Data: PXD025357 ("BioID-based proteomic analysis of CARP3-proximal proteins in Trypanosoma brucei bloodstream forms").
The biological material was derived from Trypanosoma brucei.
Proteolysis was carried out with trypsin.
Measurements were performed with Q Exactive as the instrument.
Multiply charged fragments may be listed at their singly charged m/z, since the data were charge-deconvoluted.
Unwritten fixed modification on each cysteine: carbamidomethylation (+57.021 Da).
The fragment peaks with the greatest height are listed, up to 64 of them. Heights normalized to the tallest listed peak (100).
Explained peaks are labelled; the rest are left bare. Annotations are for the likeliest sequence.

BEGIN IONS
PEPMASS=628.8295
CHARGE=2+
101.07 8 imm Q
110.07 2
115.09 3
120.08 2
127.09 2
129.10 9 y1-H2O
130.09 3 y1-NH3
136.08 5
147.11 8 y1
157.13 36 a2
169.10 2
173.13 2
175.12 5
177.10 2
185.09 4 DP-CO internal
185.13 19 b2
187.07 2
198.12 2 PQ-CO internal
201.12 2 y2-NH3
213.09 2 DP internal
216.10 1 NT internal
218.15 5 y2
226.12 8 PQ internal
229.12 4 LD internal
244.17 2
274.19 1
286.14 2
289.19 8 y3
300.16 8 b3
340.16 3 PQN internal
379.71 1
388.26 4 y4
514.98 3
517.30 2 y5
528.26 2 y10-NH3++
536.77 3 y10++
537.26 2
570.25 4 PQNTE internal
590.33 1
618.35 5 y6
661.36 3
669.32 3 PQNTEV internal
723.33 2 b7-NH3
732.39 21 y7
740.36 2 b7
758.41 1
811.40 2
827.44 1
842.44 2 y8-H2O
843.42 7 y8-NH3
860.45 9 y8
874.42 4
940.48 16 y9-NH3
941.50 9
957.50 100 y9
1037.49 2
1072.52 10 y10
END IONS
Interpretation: ALDPQNTEVAAK, very high
PTMs: none
Molecular formula: C53H89N15O20
Precursor error: +2.9 ppm
Share of listed intensity explained: 84%
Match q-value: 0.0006
Source protein: peptidylprolyl isomerase (Tb09.211.1350, Q38E20)
Position in protein: 319-330
Species: Trypanosoma brucei
Order taken from the database: A1-L2